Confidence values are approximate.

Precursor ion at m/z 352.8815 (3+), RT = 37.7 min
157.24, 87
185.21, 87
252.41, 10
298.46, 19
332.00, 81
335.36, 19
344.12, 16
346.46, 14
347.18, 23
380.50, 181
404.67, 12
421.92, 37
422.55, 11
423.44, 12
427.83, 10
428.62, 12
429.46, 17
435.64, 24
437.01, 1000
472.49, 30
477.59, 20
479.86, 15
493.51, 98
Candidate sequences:
1. ALLPHVLC(cam)K(+6): 0.98
Modified residues: carbamidomethylation on C8 and a heavy SILAC label on K9; Formula: C42[13C]6H83N13O11S; Error: -2.9 ppm; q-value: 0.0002; Protein: Heterogeneous nuclear ribonucleoprotein U-like protein 2 (HNRNPUL2, Q1KMD3); Location: 398-406; Organism: Homo sapiens; Measured neutral mass: 1055.623 Da
Assignments: y2²⁺ or a2 (157.24), b2 (185.21), y5²⁺ (332.00), parent-H2O³⁺ (347.18), y6²⁺ (380.50), y7²⁺ (437.01), y8²⁺ (493.51)

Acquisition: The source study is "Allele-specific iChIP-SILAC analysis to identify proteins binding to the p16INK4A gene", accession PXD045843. The sample was sourced from Homo sapiens. Sample conditions: strain: HCT116; material: cells; treatment: anti-FLAG immunoprecipitation (iChIP of p16INK4A locus). Protease for the digest: trypsin. How were the spectra acquired? On LTQ Orbitrap Velos, using CID. MS2 resolution: low (0.5 m/z tolerance).